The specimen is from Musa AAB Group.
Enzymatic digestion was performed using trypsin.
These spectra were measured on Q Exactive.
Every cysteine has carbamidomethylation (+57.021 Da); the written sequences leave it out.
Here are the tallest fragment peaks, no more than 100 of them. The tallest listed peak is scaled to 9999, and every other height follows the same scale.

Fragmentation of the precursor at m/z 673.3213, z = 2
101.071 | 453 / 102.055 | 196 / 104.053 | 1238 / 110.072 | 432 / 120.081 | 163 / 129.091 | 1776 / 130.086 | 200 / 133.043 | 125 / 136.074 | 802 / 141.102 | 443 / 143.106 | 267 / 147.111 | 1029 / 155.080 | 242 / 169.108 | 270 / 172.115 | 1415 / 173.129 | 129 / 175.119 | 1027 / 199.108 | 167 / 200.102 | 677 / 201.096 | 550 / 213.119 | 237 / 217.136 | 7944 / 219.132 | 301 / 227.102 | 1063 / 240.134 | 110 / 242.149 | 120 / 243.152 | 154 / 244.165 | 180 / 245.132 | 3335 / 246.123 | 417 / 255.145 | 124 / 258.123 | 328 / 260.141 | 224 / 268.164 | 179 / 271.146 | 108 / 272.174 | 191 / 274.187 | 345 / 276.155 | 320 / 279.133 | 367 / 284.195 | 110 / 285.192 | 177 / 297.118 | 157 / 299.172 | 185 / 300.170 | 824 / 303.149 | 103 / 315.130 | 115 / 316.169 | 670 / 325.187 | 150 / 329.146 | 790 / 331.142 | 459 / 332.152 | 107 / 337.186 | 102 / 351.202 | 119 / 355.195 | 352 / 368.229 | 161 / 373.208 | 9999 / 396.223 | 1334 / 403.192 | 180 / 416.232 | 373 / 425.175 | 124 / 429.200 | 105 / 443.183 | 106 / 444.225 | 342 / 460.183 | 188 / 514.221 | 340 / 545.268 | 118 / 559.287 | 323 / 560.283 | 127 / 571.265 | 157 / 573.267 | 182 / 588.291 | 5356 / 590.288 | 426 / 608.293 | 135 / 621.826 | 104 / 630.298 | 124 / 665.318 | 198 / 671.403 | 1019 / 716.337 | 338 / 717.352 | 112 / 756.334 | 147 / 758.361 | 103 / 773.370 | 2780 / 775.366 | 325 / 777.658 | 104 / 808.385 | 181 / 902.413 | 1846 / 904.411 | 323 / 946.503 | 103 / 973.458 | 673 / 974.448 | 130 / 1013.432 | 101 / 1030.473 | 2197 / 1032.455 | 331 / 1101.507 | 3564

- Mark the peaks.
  {"immonium Q": 101.071, "immonium E": 102.055, "immonium M": 104.053, "immonium C(cam)": 133.043, "internal PG": 155.080, "y1": 175.119, "internal AGA": 200.102, "a2": 217.136, "internal IAG": 242.149, "b2": 245.132, "y2": 274.187, "internal EGQ-18": 297.118, "internal EGQ": 315.130, "b3": 316.169, "internal AGAE": 329.146, "a5": 416.232, "b5": 444.225, "y5-17": 571.265, "b6": 573.267, "y5": 588.291, "y7": 773.370, "y8": 902.413, "y9": 973.458, "y10": 1030.473, "y11": 1101.507}

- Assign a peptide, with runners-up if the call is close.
  MIAGAEGQPGCVR
Confidence in the match: 99%

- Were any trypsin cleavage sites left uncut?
  No missed sites.

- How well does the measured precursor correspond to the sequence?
  Error +0.2 ppm vs. calculated m/z 673.3212.